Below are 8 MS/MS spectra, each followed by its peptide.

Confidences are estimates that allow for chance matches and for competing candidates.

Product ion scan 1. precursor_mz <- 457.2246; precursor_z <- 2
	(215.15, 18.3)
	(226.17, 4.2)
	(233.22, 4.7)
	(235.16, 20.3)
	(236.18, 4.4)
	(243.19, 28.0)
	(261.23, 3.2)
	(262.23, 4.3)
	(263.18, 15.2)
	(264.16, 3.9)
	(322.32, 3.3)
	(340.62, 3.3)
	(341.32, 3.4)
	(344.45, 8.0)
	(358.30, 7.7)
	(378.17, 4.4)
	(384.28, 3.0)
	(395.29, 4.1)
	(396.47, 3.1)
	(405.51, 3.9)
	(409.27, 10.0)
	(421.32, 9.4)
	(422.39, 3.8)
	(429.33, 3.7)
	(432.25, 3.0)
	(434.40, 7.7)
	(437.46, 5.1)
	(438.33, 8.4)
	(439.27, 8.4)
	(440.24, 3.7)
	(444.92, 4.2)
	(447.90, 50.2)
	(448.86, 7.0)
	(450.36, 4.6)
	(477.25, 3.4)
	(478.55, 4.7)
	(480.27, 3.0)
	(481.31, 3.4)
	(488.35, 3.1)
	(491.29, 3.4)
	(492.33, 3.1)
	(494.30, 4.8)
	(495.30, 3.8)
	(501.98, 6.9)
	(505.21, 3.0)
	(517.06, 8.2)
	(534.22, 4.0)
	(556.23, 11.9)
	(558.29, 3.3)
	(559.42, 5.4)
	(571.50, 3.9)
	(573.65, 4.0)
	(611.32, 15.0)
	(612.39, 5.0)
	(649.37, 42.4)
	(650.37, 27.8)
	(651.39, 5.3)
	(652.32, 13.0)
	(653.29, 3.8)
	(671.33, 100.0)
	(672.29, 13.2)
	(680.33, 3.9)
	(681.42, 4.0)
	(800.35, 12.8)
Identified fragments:
* 262.23 = y2 +SR
* 409.27 = y3 +F
* 556.23 = y4 +F
* 671.33 = y5 +D
* 800.35 = y6 +E
* 243.19 = b2 +IE
* 358.30 = b3 +D
* 505.21 = b4 +F
* 652.32 = b5 +F
* 215.15 = a2
* 447.90 = precursor-H2O^2+
* 672.29 = y5 13C
Sequence: IEDFFSR
Confidence in the match: 99%
Chemical formula: C42H60N10O13

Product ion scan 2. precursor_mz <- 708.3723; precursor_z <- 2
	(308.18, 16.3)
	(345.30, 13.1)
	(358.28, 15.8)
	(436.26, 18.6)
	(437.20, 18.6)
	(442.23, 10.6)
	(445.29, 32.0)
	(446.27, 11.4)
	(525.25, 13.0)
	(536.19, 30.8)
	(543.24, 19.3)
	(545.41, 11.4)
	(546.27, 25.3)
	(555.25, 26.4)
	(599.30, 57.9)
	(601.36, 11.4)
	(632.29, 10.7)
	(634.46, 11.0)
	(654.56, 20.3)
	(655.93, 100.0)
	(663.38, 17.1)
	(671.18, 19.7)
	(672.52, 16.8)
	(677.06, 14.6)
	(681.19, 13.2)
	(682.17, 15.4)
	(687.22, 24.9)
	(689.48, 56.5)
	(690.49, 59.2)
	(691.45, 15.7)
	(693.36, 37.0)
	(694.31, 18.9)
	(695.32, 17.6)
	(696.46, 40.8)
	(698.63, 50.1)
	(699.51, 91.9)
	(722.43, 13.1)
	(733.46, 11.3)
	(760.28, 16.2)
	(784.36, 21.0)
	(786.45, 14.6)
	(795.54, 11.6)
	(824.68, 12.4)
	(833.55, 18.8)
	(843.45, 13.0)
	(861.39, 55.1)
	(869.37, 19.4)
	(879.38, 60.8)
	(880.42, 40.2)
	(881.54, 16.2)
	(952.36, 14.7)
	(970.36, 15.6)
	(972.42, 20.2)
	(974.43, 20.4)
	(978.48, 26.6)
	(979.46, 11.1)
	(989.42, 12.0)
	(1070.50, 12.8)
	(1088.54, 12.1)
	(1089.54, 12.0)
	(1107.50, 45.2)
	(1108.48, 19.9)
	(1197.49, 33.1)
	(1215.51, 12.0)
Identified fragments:
* 632.29 = y6
* 760.28 = y7 +Q
* 861.39 = y8 +T
* 974.43 = y9 +L
* 442.23 = b4
* 555.25 = b5 +L
* 784.36 = b7 +TQ
* 1197.49 = b11
* 952.36 = b9-NH3
* 699.51 = precursor-H2O^2+
Sequence: VNEVLTQNADLLS
Confidence in the match: 90%
Chemical formula: C60H102N16O23

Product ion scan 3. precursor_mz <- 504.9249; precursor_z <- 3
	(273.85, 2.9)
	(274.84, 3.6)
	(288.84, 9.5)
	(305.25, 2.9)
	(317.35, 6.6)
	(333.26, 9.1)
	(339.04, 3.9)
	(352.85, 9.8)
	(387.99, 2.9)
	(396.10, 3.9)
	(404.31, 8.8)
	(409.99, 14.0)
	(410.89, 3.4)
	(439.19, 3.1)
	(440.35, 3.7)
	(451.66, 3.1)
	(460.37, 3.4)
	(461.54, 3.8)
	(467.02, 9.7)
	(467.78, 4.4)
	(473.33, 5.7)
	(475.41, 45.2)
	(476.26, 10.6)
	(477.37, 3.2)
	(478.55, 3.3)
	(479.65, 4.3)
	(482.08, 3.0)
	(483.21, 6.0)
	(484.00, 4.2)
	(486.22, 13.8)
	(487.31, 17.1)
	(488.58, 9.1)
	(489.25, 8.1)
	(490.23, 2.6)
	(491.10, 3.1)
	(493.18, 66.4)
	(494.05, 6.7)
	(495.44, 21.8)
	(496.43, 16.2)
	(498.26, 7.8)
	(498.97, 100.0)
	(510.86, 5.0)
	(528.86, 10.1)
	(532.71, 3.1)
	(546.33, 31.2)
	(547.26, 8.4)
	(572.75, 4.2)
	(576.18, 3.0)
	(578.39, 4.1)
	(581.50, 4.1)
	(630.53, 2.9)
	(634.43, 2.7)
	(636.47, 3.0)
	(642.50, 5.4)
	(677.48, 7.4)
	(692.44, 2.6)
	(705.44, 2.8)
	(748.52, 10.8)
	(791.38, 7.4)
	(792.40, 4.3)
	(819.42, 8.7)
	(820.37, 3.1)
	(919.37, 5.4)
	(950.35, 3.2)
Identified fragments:
* 305.25 = y3 +SAK
* 404.31 = y4 +V
* 475.41 = y5 +A
* 546.33 = y6 +A
* 677.48 = y7 +M
* 791.38 = y8 +N
* 919.37 = y10 +GA
* 460.37 = y10^2+
* 528.86 = y11^2+ +H
* 578.39 = y12^2+ +V
* 642.50 = y13^2+ +Q
* 409.99 = b8-H2O^2+
* 352.85 = b7-H2O^2+ or y11^3+
* 498.97 = precursor-H2O^3+
* 476.26 = y5 13C
* 547.26 = y6 13C
* 792.40 = y8 13C
Sequence: QTQVHGANMAAVSAK
Confidence in the match: 99%
Chemical formula: C62H105N21O21S

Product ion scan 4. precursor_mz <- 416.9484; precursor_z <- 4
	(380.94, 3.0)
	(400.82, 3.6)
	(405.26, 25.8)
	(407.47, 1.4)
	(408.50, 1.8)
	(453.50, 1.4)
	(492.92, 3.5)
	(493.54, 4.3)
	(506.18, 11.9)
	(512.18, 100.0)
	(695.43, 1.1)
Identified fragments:
* 380.94 = y6^2+
* 492.92 = y12^3+
* 512.18 = y13^3+ +G
* 405.26 = y3-H2O
* 506.18 = y13-H2O^3+
Sequence: MGSNDREDVTHLYK
Confidence in the match: 90%
Chemical formula: C69H109N21O25S | Organism: Magallana gigas

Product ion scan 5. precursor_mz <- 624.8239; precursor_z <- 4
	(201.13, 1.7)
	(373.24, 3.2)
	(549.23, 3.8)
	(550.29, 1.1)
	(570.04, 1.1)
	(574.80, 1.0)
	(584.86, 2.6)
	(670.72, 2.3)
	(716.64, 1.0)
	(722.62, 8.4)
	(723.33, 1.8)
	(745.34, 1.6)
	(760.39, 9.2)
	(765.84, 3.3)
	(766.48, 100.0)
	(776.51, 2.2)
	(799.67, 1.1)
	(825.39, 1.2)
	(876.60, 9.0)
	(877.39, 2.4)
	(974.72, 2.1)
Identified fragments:
* 549.23 = y4
* 745.34 = y6 +PV
* 373.24 = y6^2+
* 670.72 = y17^3+
* 722.62 = y19^3+ +GV
* 766.48 = y20^3+ +M
* 201.13 = b2 +TV
* 876.60 = b16^2+
* 584.86 = b16^3+
* 974.72 = b18^2+ +PV
* 760.39 = y20-H2O^3+ or y20-NH3^3+
* 550.29 = y4 13C
Sequence: TVMGVVSDFILHHSEVPVTIC[+57.0215]R
Confidence in the match: 90%
Chemical formula: C110H178N30O32S2

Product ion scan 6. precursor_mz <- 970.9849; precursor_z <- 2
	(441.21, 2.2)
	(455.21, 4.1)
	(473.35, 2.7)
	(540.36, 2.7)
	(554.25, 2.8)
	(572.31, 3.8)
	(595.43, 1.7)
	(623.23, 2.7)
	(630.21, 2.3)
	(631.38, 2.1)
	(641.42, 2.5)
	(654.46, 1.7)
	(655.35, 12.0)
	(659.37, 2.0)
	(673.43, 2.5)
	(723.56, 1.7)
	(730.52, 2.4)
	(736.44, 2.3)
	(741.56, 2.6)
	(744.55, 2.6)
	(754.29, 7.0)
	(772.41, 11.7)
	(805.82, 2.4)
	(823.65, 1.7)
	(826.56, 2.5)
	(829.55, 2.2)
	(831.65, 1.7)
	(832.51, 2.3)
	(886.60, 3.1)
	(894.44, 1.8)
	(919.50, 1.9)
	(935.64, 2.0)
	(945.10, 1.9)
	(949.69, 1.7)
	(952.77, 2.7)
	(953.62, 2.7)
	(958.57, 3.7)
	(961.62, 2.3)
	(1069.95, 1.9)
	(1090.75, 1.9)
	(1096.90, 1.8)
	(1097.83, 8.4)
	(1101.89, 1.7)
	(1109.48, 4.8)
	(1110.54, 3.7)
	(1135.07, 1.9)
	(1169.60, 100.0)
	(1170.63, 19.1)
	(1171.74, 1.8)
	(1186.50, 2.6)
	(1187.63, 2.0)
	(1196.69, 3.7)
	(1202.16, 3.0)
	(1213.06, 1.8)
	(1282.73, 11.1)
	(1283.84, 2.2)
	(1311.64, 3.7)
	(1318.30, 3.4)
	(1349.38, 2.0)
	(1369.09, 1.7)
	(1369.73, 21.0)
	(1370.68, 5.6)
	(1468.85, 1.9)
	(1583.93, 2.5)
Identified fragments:
* 595.43 = y5
* 886.60 = y7 +YQ
* 1169.60 = y9 +PW
* 1282.73 = y10 +L
* 1369.73 = y11 +S
* 1583.93 = y13 +DV
* 473.35 = b4
* 572.31 = b5 +V
* 659.37 = b6 +S
* 772.41 = b7 +L
* 455.21 = b4-H2O
* 554.25 = b5-H2O
* 641.42 = b6-H2O
* 754.29 = b7-H2O
* 744.55 = a7
* 1170.63 = y9 13C
* 1283.84 = y10 13C
* 1370.68 = y11 13C
Sequence: EEVDVSLPWYQTLFSK
Confidence in the match: 99%
Chemical formula: C91H133N19O28

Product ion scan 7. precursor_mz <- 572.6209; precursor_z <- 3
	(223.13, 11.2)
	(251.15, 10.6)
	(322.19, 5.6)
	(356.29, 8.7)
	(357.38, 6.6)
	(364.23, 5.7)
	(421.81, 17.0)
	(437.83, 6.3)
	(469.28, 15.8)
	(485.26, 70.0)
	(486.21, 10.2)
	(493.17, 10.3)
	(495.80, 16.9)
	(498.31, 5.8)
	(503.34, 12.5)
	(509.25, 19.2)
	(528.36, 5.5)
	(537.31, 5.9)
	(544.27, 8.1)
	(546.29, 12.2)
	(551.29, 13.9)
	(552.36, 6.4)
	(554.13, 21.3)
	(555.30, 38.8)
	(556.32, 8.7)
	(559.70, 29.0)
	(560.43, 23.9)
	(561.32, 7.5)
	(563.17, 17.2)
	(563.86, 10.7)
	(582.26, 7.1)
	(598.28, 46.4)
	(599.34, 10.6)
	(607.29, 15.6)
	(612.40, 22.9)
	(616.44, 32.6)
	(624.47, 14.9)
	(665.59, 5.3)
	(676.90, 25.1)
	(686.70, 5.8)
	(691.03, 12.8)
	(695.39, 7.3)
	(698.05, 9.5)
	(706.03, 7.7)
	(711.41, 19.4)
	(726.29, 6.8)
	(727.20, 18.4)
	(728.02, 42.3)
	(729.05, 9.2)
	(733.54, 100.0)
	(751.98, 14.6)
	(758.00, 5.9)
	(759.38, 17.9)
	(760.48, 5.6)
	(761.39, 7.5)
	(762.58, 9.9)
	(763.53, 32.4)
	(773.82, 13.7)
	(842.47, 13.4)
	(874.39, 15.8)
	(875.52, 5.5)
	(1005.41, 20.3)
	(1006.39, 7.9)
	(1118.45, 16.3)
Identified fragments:
* 322.19 = y2 +M[+15.9949]R
* 485.26 = y3 +Y
* 598.28 = y4 +L
* 711.41 = y5 +L
* 356.29 = y5^2+
* 842.47 = y6 +M
* 421.81 = y6^2+
* 555.30 = y9^2+ +PGL
* 612.40 = y10^2+ +N
* 676.90 = y11^2+ +E
* 733.54 = y12^2+ +L
* 251.15 = b2 +SY
* 364.23 = b3 +L
* 493.17 = b4 +E
* 607.29 = b5 +N
* 761.39 = b7 +PG
* 874.39 = b8 +L
* 437.83 = b8^2+
* 1005.41 = b9 +M
* 503.34 = b9^2+
* 1118.45 = b10 +L
* 559.70 = b10^2+
* 616.44 = b11^2+ +L
* 698.05 = b12^2+ +Y
* 762.58 = b13-H2O^2+
* 223.13 = a2
* 486.21 = y3 13C
* 599.34 = y4 13C
* 875.52 = b8 13C
* 1006.39 = b9 13C
Sequence: SYLENPGLMLLYM[+15.9949]R
Confidence in the match: 99%
Chemical formula: C77H122N18O22S2

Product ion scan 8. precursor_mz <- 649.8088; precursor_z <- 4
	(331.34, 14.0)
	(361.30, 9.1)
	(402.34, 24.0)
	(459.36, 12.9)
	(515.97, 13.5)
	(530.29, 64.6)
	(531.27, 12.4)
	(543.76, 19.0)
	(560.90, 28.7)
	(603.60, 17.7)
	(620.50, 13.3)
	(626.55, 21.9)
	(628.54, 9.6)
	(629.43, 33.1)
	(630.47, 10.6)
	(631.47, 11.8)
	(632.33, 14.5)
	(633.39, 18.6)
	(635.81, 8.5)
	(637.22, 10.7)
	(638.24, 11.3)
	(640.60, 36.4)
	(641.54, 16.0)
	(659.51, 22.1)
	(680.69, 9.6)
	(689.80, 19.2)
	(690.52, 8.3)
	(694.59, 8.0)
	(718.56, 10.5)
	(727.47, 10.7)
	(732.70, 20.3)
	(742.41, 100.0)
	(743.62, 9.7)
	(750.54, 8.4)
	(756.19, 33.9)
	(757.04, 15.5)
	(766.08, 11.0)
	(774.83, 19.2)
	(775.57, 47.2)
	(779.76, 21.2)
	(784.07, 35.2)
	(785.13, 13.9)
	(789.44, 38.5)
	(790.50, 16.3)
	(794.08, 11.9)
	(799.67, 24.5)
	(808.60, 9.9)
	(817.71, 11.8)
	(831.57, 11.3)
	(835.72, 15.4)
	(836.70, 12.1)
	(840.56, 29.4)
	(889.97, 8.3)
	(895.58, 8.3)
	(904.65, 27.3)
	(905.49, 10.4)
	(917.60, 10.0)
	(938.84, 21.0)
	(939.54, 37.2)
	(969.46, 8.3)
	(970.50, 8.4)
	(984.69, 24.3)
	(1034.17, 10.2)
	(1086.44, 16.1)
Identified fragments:
* 331.34 = y3 +GVR
* 402.34 = y4 +A
* 530.29 = y5 +Q
* 629.43 = y6 +V
* 789.44 = y7 +C[+57.0215]
* 917.60 = y8 +Q
* 694.59 = y18^3+
* 727.47 = b13^2+
* 784.07 = b14^2+ +I
* 840.56 = b15^2+ +L
* 904.65 = b16^2+ +Q
* 984.69 = b17^2+ +C[+57.0215]
* 1034.17 = b18^2+ +V
* 531.27 = y5 13C
* 630.47 = y6 13C
* 790.50 = y7 13C
Sequence: AESIDEC[+57.0215]DNKFGSILQC[+57.0215]VQAGVR
Confidence in the match: 99%
Chemical formula: C107H174N32O39S2

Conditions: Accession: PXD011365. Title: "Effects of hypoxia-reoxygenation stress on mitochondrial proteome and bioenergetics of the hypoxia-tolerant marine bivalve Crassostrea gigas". Sample source (organism): Magallana gigas. Proteins were digested with trypsin. Fragment m/z values are accurate only to about 0.5.